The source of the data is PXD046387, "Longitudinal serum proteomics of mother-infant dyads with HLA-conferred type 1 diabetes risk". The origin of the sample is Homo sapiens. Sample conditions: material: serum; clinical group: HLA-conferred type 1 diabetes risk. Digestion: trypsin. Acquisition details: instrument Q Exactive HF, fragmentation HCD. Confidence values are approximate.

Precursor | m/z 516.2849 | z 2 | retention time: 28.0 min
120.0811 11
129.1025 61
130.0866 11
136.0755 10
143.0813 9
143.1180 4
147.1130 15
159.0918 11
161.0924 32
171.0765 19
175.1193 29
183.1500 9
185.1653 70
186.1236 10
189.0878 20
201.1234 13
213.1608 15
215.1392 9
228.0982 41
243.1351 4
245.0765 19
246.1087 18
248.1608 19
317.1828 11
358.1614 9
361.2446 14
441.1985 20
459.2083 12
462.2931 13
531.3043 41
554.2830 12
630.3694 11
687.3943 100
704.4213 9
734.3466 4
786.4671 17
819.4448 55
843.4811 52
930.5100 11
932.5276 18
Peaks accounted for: 175.1193 [y1 +R], 531.3043 [y4 +GWI], 630.3694 [y5 +V], 687.3943 [y6 +G], 786.4671 [y7 +V], 843.4811 [y8 +G], 930.5100 [y9 +S], 189.0878 [b2 +TS], 246.1087 [b3 +G], 171.0765 [b2-H2O], 228.0982 [b3-H2O], 161.0924 [a2], 159.0918 [imm(W)]
Sequence: TSGVGVGWIR
Chance of being right: 0.99
Modifications: none
Mass error: -0.7 ppm
Intensity explained: 46%
Cleavages seen: 7 of 9
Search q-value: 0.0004
Order not fixed by the main ion series: G7-I9